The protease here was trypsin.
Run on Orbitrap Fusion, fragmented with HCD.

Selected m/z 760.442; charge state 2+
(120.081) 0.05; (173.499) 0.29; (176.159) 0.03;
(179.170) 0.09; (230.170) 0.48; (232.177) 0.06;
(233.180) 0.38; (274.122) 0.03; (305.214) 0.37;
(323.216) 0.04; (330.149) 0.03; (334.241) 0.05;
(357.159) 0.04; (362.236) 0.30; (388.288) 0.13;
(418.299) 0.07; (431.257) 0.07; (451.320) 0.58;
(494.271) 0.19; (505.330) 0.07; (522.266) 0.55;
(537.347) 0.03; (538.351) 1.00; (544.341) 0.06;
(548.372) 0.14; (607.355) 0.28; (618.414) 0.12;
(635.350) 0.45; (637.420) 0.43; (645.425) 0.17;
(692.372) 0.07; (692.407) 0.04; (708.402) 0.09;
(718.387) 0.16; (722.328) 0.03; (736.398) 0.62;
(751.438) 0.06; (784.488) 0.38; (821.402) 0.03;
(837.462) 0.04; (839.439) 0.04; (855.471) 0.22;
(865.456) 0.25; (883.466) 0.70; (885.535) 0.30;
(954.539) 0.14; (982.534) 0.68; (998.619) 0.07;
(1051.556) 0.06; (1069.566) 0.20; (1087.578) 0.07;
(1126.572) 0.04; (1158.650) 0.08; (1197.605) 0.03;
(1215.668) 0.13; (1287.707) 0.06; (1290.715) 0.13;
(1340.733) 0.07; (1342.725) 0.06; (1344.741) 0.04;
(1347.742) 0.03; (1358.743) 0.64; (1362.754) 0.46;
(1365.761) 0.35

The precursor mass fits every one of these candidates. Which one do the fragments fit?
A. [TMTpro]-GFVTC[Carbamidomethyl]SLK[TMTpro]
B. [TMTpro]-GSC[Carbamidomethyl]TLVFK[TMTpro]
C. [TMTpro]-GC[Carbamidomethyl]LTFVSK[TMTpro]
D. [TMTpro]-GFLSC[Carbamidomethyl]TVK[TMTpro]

The answer is C, [TMTpro]-GC[Carbamidomethyl]LTFVSK[TMTpro].

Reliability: firm
Marked peaks: 451.320 = y1; 538.351 = y2; 637.420 = y3; 784.488 = y4; 885.535 = y5; 998.619 = y6; 1158.650 = y7; 362.236 = b1; 522.266 = b2; 635.350 = b3; 736.398 = b4; 883.466 = b5; 982.534 = b6; 1069.566 = b7; 718.387 = b4-18; 865.456 = b5-18; 1051.556 = b7-18; 334.241 = a1; 494.271 = a2; 607.355 = a3; 708.402 = a4; 855.471 = a5; 954.539 = a6; 751.438 = p-18^2; 274.122 = internal C[Carbamidomethyl]L; 120.081 = immonium F; 305.214 = cleaved tag